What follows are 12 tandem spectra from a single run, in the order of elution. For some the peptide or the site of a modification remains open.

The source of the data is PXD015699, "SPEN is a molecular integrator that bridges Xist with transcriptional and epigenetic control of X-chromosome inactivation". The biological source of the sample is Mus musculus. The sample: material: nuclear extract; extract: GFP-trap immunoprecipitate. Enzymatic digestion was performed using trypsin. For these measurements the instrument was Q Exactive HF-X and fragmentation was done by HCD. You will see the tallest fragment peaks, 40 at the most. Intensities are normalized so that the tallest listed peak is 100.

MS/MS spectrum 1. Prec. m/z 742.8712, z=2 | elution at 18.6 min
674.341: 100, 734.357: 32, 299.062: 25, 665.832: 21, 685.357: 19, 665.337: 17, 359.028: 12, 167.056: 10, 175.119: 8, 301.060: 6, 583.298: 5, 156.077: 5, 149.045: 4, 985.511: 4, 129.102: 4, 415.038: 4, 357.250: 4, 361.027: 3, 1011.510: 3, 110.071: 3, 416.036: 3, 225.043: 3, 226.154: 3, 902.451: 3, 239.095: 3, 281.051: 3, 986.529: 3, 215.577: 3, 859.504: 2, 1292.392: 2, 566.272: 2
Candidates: not identified

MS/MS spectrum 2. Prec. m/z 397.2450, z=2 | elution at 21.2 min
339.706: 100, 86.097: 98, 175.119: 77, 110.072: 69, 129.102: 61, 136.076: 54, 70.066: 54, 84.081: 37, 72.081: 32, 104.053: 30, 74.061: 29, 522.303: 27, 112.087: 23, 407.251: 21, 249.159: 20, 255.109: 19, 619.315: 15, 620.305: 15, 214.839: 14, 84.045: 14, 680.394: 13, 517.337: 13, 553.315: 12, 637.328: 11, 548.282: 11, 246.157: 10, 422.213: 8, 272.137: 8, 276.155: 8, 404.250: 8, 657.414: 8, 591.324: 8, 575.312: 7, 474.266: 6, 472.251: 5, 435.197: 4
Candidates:
1. IYLGLSK (confidence 75%)
2. none of these (confidence 25%)
Peak annotations:
339.706: 100 = ?, 86.097: 98 = L/I immonium, 175.119: 77 = ?, 110.072: 69 = ?, 129.102: 61 = y1-H2O, 136.076: 54 = Y immonium, 70.066: 54 = ?, 84.081: 37 = K-NH3 immonium, 72.081: 32 = ?, 104.053: 30 = ?, 74.061: 29 = ?, 522.303: 27 = ?, 112.087: 23 = ?, 407.251: 21 = ?, 249.159: 20 = a2, 255.109: 19 = ?, 619.315: 15 = ?, 620.305: 15 = ?, 214.839: 14 = ?, 84.045: 14 = ?, 680.394: 13 = y6, 517.337: 13 = y5, 553.315: 12 = ?, 637.328: 11 = ?, 548.282: 11 = ?, 246.157: 10 = ?, 422.213: 8 = ?, 272.137: 8 = ?, 276.155: 8 = ?, 404.250: 8 = y4, 657.414: 8 = ?, 591.324: 8 = ?, 575.312: 7 = ?, 474.266: 6 = ?, 472.251: 5 = ?, 435.197: 4 = ?

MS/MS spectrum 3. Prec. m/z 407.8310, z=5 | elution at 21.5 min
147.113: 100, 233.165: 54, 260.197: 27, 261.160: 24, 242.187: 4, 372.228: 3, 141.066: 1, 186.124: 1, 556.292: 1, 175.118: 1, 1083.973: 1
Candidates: no confident match

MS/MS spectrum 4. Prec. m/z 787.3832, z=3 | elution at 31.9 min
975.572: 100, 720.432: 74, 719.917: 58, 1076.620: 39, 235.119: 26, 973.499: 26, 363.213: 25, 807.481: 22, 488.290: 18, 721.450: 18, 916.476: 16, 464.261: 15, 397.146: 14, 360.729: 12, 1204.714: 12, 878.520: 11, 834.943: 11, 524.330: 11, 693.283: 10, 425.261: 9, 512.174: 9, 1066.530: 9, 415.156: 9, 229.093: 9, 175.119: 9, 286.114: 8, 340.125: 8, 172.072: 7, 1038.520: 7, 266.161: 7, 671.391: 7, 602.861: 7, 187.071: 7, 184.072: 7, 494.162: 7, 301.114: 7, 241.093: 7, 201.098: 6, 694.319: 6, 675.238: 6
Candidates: unidentified

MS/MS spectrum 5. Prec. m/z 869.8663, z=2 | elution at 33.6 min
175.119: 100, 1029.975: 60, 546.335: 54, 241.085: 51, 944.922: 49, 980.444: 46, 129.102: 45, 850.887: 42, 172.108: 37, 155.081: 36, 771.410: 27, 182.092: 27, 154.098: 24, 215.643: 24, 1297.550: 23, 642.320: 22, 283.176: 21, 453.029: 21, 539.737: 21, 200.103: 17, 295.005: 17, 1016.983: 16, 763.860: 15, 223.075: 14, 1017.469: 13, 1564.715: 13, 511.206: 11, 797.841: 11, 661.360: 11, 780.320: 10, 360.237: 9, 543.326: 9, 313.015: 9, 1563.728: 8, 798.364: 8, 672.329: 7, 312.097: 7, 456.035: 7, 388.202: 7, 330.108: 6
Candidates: unassigned

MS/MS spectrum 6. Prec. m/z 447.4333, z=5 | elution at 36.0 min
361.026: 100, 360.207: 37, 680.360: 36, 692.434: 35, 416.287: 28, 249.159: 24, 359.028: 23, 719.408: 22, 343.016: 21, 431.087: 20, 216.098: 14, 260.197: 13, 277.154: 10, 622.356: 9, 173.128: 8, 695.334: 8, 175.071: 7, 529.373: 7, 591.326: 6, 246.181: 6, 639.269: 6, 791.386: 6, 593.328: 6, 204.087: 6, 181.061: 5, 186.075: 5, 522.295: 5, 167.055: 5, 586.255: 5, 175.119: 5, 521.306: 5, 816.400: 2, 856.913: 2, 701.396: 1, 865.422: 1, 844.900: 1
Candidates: no reliable match

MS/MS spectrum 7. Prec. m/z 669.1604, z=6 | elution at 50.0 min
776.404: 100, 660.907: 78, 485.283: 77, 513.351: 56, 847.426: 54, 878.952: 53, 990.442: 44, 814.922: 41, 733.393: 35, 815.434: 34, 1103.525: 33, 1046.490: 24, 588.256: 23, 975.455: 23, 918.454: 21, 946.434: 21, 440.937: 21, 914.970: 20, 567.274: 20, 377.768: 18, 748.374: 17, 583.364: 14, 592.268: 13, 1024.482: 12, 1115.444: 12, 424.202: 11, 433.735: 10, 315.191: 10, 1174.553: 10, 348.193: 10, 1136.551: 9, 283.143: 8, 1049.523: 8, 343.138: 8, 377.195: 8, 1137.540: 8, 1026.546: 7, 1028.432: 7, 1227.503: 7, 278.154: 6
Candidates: unknown

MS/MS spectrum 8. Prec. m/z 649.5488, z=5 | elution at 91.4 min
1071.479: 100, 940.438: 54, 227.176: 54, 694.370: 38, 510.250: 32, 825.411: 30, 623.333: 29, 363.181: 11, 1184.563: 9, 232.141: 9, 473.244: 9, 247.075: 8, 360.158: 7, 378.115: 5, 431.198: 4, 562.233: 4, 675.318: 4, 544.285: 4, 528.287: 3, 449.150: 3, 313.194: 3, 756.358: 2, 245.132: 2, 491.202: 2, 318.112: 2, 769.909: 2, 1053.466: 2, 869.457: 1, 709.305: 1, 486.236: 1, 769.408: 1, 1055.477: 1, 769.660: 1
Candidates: none found
Part of the spectrum fits: LLMDMALFMGR, charge 2, m/z 649.33; its peaks: 227.176 [b2] | 232.141 [y2] | 363.181 [y3] | 473.244 [b4] | 510.250 [y4] | 623.333 [y5] | 675.318 [b6] | 694.370 [y6] | 825.411 [y7] | 940.438 [y8] | 1071.479 [y9] | 1184.563 [y10]

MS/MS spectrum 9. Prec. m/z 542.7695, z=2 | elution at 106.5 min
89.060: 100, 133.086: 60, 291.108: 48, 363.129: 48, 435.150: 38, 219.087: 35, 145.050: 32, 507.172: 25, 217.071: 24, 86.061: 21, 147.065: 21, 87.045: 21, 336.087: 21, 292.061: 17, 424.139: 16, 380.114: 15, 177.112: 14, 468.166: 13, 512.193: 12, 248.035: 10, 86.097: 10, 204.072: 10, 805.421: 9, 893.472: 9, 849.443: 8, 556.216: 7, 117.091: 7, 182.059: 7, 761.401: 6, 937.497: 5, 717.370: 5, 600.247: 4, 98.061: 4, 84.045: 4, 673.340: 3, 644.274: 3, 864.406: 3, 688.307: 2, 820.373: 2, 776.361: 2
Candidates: no confident match

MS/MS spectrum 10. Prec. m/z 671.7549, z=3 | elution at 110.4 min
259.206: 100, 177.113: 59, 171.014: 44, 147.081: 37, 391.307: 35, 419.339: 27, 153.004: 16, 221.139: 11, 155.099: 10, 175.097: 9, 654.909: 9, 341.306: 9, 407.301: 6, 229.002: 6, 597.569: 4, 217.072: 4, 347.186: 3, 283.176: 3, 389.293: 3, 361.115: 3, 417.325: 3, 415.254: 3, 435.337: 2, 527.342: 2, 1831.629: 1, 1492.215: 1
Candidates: unknown

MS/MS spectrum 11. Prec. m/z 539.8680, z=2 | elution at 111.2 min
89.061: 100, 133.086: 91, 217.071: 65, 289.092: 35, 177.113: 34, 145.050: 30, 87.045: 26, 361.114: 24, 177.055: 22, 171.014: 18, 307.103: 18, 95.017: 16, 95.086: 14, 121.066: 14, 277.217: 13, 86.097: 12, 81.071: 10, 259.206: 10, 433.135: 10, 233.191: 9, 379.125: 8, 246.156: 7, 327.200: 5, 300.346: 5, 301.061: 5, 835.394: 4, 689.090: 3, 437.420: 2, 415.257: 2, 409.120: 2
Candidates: no reliable match

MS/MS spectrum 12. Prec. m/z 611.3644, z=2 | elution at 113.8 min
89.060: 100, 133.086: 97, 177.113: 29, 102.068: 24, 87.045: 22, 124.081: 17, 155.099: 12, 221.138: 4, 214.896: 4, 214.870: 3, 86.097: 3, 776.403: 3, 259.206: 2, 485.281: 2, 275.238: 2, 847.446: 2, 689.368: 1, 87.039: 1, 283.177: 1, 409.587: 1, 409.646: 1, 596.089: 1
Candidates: unidentified